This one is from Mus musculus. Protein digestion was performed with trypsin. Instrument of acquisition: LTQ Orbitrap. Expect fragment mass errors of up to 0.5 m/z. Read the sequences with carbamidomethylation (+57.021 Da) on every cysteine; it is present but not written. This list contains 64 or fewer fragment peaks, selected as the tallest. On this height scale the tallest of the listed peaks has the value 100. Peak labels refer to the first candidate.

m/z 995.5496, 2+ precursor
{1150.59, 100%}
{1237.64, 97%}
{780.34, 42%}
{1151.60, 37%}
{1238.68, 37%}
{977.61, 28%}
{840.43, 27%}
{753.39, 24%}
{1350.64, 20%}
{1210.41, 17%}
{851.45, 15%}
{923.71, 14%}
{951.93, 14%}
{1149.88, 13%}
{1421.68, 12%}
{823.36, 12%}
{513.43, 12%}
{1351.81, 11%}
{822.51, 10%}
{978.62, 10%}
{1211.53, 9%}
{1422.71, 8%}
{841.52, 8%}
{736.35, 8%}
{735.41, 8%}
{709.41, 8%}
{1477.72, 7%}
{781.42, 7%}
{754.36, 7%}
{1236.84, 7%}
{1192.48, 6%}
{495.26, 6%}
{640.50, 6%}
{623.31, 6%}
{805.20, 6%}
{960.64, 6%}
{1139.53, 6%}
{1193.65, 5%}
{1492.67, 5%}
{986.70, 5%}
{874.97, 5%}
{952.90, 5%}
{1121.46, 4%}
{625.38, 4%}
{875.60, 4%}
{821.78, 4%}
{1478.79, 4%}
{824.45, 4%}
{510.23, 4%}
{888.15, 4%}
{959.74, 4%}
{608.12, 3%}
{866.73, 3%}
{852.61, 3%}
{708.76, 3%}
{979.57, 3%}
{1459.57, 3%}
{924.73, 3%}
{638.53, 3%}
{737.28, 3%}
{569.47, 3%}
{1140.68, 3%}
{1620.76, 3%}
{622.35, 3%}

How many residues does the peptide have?
It has 20 residues.

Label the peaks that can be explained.
  513.43 y(5)
  780.34 y(8)
  851.45 y(9)
  1150.59 y(12)
  1237.64 y(13)
  1350.64 y(14)
  1421.68 y(15)
  1620.76 y(17)
  874.97 y(18)^2
  753.39 b(7)
  840.43 b(8)
  1139.53 b(11)
  1477.72 b(15)
  495.26 y(5)-H2O
  622.35 b(6)-H2O
  623.31 b(6)-NH3
  735.41 b(7)-H2O
  736.35 b(7)-NH3
  822.51 b(8)-H2O
  823.36 b(8)-NH3
  1121.46 b(11)-H2O
  986.70 parent-H2O^2
  737.28 b(7)-NH3 isotope
  754.36 b(7) isotope
  781.42 y(8) isotope
  824.45 b(8)-NH3 isotope
  841.52 b(8) isotope
  852.61 y(9) isotope
  1140.68 b(11) isotope
  1151.60 y(12) isotope
  1238.68 y(13) isotope
  1351.81 y(14) isotope
  1422.71 y(15) isotope
  1478.79 b(15) isotope

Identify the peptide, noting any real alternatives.
LQQQAALSPTTAPAVSSVSK(+6)
Confidence in the match: high, 99%